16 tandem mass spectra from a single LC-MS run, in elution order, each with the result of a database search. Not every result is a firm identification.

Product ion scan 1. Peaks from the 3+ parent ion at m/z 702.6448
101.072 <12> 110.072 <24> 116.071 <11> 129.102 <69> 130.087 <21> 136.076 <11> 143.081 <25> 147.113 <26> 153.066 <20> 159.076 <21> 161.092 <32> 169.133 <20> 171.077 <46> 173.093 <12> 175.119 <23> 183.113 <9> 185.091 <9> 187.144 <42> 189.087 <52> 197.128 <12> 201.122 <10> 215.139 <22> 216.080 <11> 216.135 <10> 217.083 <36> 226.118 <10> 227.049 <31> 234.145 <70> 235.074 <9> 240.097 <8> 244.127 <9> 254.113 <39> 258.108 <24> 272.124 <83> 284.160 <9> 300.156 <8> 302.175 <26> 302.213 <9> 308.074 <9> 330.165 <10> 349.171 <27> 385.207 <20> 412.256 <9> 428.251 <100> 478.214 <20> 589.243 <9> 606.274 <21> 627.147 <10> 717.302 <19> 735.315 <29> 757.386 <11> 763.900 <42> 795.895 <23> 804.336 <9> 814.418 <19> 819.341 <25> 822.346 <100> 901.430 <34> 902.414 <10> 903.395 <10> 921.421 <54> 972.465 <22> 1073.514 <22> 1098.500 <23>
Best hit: TSTISTTGSNSM(+15.99)VSEQEDSK at M+1, probability 0.90
Modifications: oxidation on M12
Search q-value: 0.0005
Organism: Phaeodactylum tricornutum
Residues the ladder does not order: T1-S2, T3-M12
Peak annotations: {"101.072": "immonium Q", "129.102": "y1-H2O", "130.087": "y1-NH3", "147.113": "y1", "159.076": "internal TG", "161.092": "a2", "171.077": "b2-H2O", "183.113": "internal IS-H2O", "187.144": "internal TI-CO", "189.087": "b2", "197.128": "internal TI-H2O", "201.122": "internal IS", "215.139": "internal TI", "216.135": "y2-H2O", "217.083": "internal SE", "234.145": "y2", "235.074": "internal SM(+15.99)", "240.097": "internal EQ-H2O", "258.108": "internal EQ", "272.124": "b3-H2O", "349.171": "y3", "385.207": "b4-H2O", "478.214": "y4", "589.243": "y5-NH3", "606.274": "y5", "717.302": "y6-H2O", "735.315": "y6", "804.336": "y7-H2O", "822.346": "y7", "921.421": "y8"}

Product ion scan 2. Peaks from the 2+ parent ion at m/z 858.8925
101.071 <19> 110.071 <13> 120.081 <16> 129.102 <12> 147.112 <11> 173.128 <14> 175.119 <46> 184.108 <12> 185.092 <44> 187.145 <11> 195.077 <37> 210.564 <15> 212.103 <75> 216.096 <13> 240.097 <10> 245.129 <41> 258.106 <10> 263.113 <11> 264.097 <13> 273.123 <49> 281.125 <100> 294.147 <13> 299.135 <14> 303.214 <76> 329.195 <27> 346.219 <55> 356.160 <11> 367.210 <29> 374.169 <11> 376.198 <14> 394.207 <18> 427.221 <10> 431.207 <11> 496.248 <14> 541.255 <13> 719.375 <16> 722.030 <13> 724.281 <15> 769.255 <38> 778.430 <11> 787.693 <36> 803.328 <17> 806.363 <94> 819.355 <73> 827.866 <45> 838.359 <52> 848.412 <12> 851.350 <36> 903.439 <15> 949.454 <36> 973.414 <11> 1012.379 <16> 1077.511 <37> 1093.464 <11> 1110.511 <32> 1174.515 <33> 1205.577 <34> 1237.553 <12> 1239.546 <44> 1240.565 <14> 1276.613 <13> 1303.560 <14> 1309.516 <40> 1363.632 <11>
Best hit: NPSIEGGSGINEEHM(+15.99)K at M+2, probability 0.99
Modifications: oxidation on M15
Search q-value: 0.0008
Organism: Phaeodactylum tricornutum
Residues the ladder does not order: N1-P2, G6-I10, N11-E13
Peak annotations: {"110.071": "immonium H", "129.102": "y1-H2O", "147.112": "y1", "184.108": "a2", "195.077": "b2-NH3", "212.103": "b2", "281.125": "b3-H2O", "294.147": "y2", "299.135": "b3", "367.210": "y3-CH4SO", "394.207": "b4-H2O", "427.221": "internal PSIE", "431.207": "y3", "496.248": "y4-CH4SO", "541.255": "b5", "803.328": "y6", "1110.511": "y11-CH4SO", "1174.515": "y11", "1303.560": "y12"}

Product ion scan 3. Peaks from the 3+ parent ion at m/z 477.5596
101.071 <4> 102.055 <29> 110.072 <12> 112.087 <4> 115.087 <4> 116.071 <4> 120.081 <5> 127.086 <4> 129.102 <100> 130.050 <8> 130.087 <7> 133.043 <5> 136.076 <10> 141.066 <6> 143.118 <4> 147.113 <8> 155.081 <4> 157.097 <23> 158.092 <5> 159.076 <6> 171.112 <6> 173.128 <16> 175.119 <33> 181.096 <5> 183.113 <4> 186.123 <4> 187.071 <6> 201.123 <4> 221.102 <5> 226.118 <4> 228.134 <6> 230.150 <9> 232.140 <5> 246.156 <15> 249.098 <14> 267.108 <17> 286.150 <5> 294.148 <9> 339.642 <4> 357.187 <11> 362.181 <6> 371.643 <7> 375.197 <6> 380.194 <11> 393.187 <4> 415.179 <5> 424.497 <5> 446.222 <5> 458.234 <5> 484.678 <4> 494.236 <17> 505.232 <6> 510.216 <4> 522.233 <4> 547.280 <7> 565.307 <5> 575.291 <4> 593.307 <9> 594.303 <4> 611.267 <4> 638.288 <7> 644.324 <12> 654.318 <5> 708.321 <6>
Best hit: EHLNVEPTTDM(+15.99)K at M+1, probability 0.99
Modifications: oxidation on M11
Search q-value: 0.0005
Organism: Phaeodactylum tricornutum
Residues the ladder does not order: E1-H2, T9-D10
Peak annotations: {"102.055": "a1", "110.072": "immonium H", "129.102": "y1-H2O", "130.087": "y1-NH3", "147.113": "y1", "230.150": "y2-CH4SO", "249.098": "b2-H2O", "267.108": "b2", "294.148": "y2", "362.181": "b3-H2O", "380.194": "b3", "415.179": "internal PTTD", "446.222": "y4-CH4SO", "494.236": "b4", "510.216": "y4", "565.307": "a5", "575.291": "b5-H2O", "593.307": "b5", "611.267": "y5", "644.324": "y6-CH4SO", "708.321": "y6"}

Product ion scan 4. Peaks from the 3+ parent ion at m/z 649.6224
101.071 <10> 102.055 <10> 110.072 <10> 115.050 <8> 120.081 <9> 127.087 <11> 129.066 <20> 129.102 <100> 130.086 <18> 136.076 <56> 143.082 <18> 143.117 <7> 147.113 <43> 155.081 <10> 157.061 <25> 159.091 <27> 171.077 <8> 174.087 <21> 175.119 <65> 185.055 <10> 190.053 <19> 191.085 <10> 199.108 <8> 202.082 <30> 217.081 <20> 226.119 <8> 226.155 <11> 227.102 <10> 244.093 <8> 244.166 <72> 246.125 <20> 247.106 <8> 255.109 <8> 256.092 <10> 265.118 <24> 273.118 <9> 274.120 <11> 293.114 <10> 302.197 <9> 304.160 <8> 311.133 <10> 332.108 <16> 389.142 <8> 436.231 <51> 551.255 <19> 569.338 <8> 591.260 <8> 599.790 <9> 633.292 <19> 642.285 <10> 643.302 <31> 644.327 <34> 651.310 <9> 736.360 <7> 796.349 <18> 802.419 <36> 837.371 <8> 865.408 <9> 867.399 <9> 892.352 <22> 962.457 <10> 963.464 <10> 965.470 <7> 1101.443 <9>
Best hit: QSAAMGDSADEMSKAGYAR at M+1, probability 0.40
Peak annotations: {"101.071": "a1", "102.055": "immonium E", "136.076": "immonium Y", "175.119": "y1", "591.260": "y11-NH3++", "599.790": "y11++", "643.302": "y12++"}

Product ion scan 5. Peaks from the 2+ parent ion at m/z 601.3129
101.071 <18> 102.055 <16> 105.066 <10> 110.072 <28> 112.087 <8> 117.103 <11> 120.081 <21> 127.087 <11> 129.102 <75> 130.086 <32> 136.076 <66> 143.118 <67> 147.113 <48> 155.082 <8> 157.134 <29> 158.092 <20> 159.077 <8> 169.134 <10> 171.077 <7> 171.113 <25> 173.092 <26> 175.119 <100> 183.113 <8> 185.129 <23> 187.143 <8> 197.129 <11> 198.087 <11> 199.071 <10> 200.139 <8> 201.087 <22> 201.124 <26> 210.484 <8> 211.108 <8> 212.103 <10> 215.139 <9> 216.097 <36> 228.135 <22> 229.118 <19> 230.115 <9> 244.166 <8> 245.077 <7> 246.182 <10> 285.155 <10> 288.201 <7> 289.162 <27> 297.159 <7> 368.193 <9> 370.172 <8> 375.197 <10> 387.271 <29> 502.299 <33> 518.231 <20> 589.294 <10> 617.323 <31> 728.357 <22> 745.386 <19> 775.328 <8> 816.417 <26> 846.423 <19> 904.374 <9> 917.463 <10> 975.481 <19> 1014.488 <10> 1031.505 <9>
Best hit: AVNTAQN(+0.98)DVLR, probability 0.99
Modifications: deamidation on N7
Error: +1.1 ppm
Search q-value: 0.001
Organism: Phaeodactylum tricornutum
Residues the ladder does not order: A1-V2
Peak annotations: {"101.071": "immonium Q", "112.087": "immonium R-NH3", "143.118": "a2", "158.092": "y1-NH3", "171.113": "b2", "175.119": "y1", "285.155": "b3", "288.201": "y2", "368.193": "b4-H2O", "387.271": "y3", "502.299": "y4", "617.323": "y5", "728.357": "y6-NH3", "745.386": "y6", "816.417": "y7", "917.463": "y8", "1014.488": "y9-NH3", "1031.505": "y9"}

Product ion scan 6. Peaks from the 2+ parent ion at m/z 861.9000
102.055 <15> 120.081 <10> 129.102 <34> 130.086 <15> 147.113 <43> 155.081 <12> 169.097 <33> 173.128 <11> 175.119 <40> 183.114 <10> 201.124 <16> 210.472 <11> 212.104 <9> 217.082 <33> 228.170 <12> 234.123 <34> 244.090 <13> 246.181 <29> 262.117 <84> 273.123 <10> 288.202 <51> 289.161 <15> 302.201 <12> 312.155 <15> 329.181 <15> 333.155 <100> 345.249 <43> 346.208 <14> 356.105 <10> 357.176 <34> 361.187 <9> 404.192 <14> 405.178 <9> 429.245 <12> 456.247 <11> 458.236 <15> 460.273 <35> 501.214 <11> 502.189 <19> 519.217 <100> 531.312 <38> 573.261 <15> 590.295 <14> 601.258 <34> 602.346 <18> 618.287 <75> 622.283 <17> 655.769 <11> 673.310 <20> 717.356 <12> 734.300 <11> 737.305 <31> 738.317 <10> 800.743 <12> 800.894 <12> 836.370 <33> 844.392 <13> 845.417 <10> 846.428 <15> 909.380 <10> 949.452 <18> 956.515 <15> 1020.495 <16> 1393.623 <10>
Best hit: LSEEDQALVDEM(+15.99)QAK at M+1, probability 0.98
Modifications: oxidation on M12
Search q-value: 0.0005
Organism: Phaeodactylum tricornutum
Residues the ladder does not order: L1-S2, E3-Q6, E11-M12, Q13-A14
Peak annotations: {"102.055": "immonium E", "129.102": "y1-H2O", "130.086": "y1-NH3", "147.113": "y1", "173.128": "a2", "183.114": "b2-H2O", "201.124": "b2", "312.155": "b3-H2O", "329.181": "y3-NH3", "346.208": "y3", "429.245": "y4-CH4SO", "622.283": "y5", "673.310": "y6-CH4SO", "737.305": "y6", "836.370": "y7", "949.452": "y8", "1020.495": "y9"}

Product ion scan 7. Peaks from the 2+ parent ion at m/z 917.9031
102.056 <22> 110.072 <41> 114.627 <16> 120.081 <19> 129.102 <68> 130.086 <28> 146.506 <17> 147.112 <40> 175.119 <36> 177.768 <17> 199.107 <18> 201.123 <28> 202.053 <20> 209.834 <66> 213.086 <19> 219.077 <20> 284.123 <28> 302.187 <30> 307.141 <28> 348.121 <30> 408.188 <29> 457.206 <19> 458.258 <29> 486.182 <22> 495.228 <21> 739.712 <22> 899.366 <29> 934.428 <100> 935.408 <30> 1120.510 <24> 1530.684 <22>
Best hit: AM(+15.99)EVHEWPDLNSTC(+57.02)K at M+2, probability 0.99
Modifications: oxidation on M2 and carbamidomethylation on C14
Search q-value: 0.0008
Organism: Phaeodactylum tricornutum
Residues the ladder does not order: A1-M2, V4-E6, P8-N11
Peak annotations: {"102.056": "immonium E", "110.072": "immonium H", "129.102": "y1-H2O", "130.086": "y1-NH3", "147.112": "y1", "213.086": "internal PD", "219.077": "b2", "284.123": "b3-CH4SO", "307.141": "y2", "348.121": "b3", "408.188": "y3", "495.228": "y4", "899.366": "b7", "934.428": "y8", "1120.510": "y9"}

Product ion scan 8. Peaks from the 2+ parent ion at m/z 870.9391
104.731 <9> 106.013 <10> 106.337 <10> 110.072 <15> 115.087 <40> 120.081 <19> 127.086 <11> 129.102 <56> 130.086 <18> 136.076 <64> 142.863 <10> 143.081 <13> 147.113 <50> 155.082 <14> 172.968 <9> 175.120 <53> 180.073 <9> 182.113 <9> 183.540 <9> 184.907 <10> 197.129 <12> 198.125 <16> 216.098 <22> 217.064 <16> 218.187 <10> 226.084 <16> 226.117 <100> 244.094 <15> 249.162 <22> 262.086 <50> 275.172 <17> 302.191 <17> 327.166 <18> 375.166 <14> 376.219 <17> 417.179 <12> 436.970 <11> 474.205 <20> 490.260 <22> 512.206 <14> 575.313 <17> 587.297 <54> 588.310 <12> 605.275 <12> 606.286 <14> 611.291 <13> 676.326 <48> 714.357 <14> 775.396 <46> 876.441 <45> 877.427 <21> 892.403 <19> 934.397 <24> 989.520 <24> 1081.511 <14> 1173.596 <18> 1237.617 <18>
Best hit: IYPQTM(+15.99)LTVADNTGAK at M+2, probability 0.99
Modifications: oxidation on M6
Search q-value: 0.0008
Organism: Phaeodactylum tricornutum
Residues the ladder does not order: I1-Q4, T5-M6, A10-D11, G14-A15
Peak annotations: {"129.102": "y1-H2O", "130.086": "y1-NH3", "136.076": "immonium Y", "147.113": "y1", "249.162": "a2", "275.172": "y3", "327.166": "internal PQT", "376.219": "y4", "474.205": "internal PQTM(+15.99)", "490.260": "y5", "676.326": "y7", "775.396": "y8", "876.441": "y9", "989.520": "y10", "1237.617": "y12"}

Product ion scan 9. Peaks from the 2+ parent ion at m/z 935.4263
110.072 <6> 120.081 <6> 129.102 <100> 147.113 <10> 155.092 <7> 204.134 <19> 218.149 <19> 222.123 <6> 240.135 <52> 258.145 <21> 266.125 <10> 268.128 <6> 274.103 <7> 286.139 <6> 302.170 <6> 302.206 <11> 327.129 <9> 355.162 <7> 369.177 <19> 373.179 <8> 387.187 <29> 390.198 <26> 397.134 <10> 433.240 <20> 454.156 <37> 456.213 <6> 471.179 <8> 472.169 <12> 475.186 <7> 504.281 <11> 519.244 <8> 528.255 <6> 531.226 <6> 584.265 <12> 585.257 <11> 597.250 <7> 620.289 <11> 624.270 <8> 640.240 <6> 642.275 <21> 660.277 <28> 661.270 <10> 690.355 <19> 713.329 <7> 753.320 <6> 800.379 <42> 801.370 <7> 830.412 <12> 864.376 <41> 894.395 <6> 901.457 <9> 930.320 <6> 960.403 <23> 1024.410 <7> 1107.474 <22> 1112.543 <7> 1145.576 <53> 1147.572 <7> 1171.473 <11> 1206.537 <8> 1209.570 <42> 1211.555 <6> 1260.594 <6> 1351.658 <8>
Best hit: EKESADPFAGM(+15.99)WAGSAAK at M+1, probability 0.90
Modifications: oxidation on M11
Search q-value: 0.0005
Organism: Phaeodactylum tricornutum
Residues the ladder does not order: E1-K2, S4-D6, P7-M11, G14-A16
Peak annotations: {"120.081": "immonium F", "129.102": "y1-H2O", "147.113": "y1", "218.149": "y2", "240.135": "b2-H2O", "258.145": "b2", "274.103": "internal SAD", "369.177": "b3-H2O", "387.187": "b3", "433.240": "y5", "456.213": "b4-H2O", "504.281": "y6", "642.275": "b6-H2O", "660.277": "b6", "690.355": "y7", "830.412": "y9-CH4SO", "901.457": "y10-CH4SO", "1145.576": "y12-CH4SO", "1209.570": "y12", "1260.594": "y13-CH4SO"}

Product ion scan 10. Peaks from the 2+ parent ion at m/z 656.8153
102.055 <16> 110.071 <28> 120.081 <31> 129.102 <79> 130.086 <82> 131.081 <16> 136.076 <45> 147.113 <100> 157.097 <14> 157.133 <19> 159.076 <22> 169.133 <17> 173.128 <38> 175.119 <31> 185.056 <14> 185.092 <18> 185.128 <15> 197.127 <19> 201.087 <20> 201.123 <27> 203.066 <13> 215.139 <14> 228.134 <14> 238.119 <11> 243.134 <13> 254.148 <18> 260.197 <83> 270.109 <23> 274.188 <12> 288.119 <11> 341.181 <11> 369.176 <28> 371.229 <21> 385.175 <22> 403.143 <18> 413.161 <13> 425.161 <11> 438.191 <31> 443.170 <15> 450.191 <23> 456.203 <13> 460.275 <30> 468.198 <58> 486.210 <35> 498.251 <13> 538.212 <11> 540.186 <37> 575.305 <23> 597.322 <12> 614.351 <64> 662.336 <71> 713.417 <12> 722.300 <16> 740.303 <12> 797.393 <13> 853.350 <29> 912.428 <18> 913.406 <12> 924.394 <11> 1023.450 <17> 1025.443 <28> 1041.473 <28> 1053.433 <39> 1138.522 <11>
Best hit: ASIEDLSDAELK + a sodium ion in place of a proton (+21.982 Da) (site open), probability 0.90
Organism: Phaeodactylum tricornutum
Peak annotations: {"102.055": "immonium E", "129.102": "y1-H2O", "130.086": "y1-NH3", "131.081": "a2", "147.113": "y1", "159.076": "b2", "254.148": "b3-H2O", "260.197": "y2", "371.229": "y3-H2O", "403.143": "internal SDAE", "460.275": "y4", "538.212": "b5", "575.305": "y5", "662.336": "y6", "853.350": "b8", "912.428": "y8", "924.394": "b9", "1025.443": "a10", "1041.473": "y9", "1053.433": "b10"}

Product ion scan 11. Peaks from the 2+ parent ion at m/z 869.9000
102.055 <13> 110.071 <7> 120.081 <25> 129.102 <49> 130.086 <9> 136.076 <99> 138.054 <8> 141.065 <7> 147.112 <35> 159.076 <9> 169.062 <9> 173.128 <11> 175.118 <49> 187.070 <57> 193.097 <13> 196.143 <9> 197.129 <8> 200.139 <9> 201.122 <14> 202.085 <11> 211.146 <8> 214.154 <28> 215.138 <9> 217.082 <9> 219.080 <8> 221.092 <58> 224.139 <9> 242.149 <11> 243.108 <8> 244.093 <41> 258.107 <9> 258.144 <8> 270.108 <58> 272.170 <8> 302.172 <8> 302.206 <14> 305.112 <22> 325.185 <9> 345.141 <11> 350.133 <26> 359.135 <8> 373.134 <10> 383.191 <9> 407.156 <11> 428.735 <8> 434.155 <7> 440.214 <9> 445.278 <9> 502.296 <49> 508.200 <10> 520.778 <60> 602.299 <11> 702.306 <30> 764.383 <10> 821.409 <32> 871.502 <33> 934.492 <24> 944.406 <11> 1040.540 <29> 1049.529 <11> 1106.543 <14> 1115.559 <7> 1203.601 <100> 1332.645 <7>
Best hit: YGEGEPGDLGFDGGQLK, probability 0.99
Modifications: none
Error: +0.5 ppm
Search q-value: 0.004
Organism: Phaeodactylum tricornutum
Residues the ladder does not order: Y1-G2, F11-D12, G14-L16
Peak annotations: {"102.055": "immonium E", "120.081": "immonium F", "129.102": "y1-H2O", "130.086": "y1-NH3", "136.076": "immonium Y", "147.112": "y1", "159.076": "internal GE-CO", "169.062": "internal GE-H2O", "187.070": "internal GE", "193.097": "a2", "214.154": "internal QL-CO", "221.092": "b2", "242.149": "internal QL", "243.108": "internal GGQ", "244.093": "internal GEG", "270.108": "internal PGD", "350.133": "b3", "373.134": "internal GEGE", "383.191": "internal PGDL", "407.156": "b4", "440.214": "internal PGDLG", "445.278": "y4", "502.296": "y5", "602.299": "y12++", "764.383": "y7", "821.409": "y8", "934.492": "y9", "1049.529": "y10", "1106.543": "y11", "1203.601": "y12", "1332.645": "y13"}

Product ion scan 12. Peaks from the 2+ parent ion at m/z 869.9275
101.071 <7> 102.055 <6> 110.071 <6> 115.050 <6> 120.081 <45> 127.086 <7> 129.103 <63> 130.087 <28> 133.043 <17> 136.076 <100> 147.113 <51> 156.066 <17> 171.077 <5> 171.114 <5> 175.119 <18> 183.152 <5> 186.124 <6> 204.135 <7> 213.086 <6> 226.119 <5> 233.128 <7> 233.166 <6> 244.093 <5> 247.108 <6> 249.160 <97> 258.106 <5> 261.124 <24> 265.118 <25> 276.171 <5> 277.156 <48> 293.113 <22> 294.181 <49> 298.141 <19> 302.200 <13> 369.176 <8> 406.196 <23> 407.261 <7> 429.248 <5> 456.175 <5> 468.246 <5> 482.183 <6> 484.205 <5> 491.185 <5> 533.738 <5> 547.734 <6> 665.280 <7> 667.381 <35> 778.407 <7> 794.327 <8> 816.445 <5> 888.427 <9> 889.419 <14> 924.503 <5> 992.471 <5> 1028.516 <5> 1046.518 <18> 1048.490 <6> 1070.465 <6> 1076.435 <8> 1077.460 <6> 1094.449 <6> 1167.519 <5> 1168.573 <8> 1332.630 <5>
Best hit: LYEYEDKEPYIFK at M+2, probability 0.99
Modifications: none
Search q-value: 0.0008
Organism: Phaeodactylum tricornutum
Residues the ladder does not order: L1-Y2, E5-D6, K7-E8
Peak annotations: {"102.055": "immonium E", "120.081": "immonium F", "129.103": "y1-H2O", "130.087": "y1-NH3", "136.076": "immonium Y", "147.113": "y1", "233.128": "internal PY-CO", "249.160": "a2", "261.124": "internal PY", "265.118": "internal YE-CO", "276.171": "y2-H2O", "277.156": "b2", "293.113": "internal YE", "294.181": "y2", "406.196": "b3", "407.261": "y3", "456.175": "internal YEY", "667.381": "y5", "778.407": "y6-H2O", "924.503": "y7", "1070.465": "b8", "1167.519": "b9", "1168.573": "y9"}

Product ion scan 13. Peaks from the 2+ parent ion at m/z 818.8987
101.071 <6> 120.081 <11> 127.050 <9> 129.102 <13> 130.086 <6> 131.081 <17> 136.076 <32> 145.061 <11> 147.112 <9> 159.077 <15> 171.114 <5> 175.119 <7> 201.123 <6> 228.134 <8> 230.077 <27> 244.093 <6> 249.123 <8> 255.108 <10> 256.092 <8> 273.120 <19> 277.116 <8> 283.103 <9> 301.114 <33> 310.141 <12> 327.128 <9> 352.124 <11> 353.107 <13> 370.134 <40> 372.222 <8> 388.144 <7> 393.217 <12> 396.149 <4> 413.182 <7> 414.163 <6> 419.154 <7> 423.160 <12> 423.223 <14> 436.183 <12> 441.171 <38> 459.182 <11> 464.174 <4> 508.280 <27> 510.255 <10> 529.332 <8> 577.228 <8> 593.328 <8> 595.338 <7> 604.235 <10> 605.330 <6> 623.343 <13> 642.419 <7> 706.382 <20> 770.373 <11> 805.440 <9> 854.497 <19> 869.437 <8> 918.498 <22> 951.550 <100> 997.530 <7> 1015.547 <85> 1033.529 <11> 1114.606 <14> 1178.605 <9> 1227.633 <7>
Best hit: SAN(+0.98)GGAYPPDLSLM(+15.99)VK, probability 0.30
Peak annotations: {"129.102": "y1-H2O", "130.086": "y1-NH3", "131.081": "a2", "136.076": "immonium Y", "147.112": "y1", "159.077": "b2", "230.077": "internal N(+0.98)GG", "244.093": "internal AN(+0.98)G", "256.092": "b3-H2O", "301.114": "internal AN(+0.98)GG", "310.141": "internal PPD", "370.134": "b5-H2O", "388.144": "b5", "393.217": "y3", "423.223": "internal PPDL", "441.171": "b6-H2O", "459.182": "b6", "508.280": "y9++", "510.255": "internal PPDLS", "529.332": "y5-CH4SO", "593.328": "y5", "604.235": "b7-H2O", "642.419": "y6-CH4SO", "854.497": "y8-CH4SO", "918.498": "y8", "951.550": "y9-CH4SO", "997.530": "y9-H2O", "1015.547": "y9", "1114.606": "y10-CH4SO", "1178.605": "y10"}

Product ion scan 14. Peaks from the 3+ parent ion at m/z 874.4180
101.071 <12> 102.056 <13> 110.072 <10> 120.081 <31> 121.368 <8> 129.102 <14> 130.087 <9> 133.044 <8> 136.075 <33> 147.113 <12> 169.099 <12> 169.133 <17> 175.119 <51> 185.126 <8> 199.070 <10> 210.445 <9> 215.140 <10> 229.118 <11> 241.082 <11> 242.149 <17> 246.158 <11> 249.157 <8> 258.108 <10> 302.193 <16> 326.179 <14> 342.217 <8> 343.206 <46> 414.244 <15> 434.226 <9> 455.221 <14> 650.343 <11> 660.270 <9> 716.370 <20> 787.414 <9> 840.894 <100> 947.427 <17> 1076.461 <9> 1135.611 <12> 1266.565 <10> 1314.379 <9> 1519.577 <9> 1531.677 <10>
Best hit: LQSSGLFVQEPVEEEC(+57.02)ASNTAPAR at M+2, probability 0.90
Modifications: carbamidomethylation on C16
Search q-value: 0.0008
Organism: Phaeodactylum tricornutum
Residues the ladder does not order: L1-Q2, S3-E14, S18-T20
Peak annotations: {"101.071": "immonium Q", "102.056": "immonium E", "120.081": "immonium F", "133.044": "immonium C(cam)", "175.119": "y1", "242.149": "b2", "246.158": "y2", "326.179": "y3-NH3", "343.206": "y3", "414.244": "y4", "455.221": "b5-H2O", "716.370": "y7", "787.414": "y8", "947.427": "y9", "1076.461": "y10"}

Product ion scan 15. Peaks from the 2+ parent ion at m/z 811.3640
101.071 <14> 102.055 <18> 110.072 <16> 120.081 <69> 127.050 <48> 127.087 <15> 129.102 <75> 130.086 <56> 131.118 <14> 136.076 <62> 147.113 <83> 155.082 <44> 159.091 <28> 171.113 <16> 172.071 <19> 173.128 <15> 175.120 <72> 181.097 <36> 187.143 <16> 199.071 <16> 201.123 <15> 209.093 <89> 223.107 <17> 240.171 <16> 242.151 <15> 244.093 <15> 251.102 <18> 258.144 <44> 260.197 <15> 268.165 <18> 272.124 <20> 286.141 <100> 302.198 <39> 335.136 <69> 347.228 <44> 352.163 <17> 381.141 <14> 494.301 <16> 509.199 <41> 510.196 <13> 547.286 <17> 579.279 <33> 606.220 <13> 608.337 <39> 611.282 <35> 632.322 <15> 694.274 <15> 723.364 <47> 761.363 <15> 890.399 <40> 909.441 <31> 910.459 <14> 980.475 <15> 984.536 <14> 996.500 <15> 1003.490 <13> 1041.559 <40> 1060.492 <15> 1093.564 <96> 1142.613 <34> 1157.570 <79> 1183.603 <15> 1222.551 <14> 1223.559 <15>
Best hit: EPGNENAWDNFSIK at M+1, probability 0.90; alternatively EPGN(+0.98)ENAWDNFSIK, probability 0.05
Either deamidation, or the instrument picked a heavier isotope.
Modifications: none
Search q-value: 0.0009
Organism: Phaeodactylum tricornutum
Residues the ladder does not order: E1-N4, E5-N6
Peak annotations, taking the likeliest candidate: {"102.055": "a1", "120.081": "immonium F", "129.102": "y1-H2O", "130.086": "y1-NH3", "147.113": "y1", "159.091": "immonium W", "209.093": "b2-H2O", "260.197": "y2", "347.228": "y3", "381.141": "b4-NH3", "494.301": "y4", "509.199": "b5-H2O", "608.337": "y5", "694.274": "b7-H2O", "723.364": "y6", "909.441": "y7", "980.475": "y8", "1223.559": "y10"}

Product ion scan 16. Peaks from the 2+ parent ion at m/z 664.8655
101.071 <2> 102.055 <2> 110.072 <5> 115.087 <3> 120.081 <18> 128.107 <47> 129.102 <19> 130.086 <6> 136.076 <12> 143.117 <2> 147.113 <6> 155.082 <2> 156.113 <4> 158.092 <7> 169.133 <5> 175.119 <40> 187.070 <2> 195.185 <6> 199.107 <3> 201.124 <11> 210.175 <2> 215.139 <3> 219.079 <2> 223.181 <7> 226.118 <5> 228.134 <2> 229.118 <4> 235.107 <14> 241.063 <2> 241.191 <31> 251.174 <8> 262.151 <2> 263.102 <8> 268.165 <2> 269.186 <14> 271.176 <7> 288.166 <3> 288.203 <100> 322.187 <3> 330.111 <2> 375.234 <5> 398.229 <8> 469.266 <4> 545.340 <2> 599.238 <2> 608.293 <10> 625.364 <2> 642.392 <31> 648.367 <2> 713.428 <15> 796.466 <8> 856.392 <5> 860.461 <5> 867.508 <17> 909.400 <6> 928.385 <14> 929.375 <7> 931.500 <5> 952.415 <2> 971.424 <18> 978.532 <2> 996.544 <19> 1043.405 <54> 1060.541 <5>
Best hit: (+42.01)-LLEAM(+15.99)APGIISR, probability 0.90
Modifications: acetylation on the N-terminus and oxidation on M5
Error: -0.4 ppm
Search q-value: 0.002
Organism: Phaeodactylum tricornutum
Residues the ladder does not order: L1-L2, G8-I9
Peak annotations: {"102.055": "immonium E", "128.107": "a1", "158.092": "y1-NH3", "175.119": "y1", "226.118": "internal APG", "241.191": "a2", "251.174": "b2-H2O", "262.151": "y2", "268.165": "internal PGI", "269.186": "b2", "375.234": "y3", "398.229": "b3", "469.266": "b4", "545.340": "y5", "625.364": "y6-NH3", "642.392": "y6", "713.428": "y7", "796.466": "y8-CH4SO", "860.461": "y8", "867.508": "y9-CH4SO", "931.500": "y9", "996.544": "y10-CH4SO", "1060.541": "y10"}

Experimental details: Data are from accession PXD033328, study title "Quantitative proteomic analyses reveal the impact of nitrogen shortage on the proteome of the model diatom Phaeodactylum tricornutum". The sample was sourced from Phaeodactylum tricornutum. Recorded for this sample: strain: Pt1 CCMP2561; material: cells; time: 7 days. The protein sample was treated with trypsin for digestion. Data were collected with HCD fragmentation on Q Exactive HF.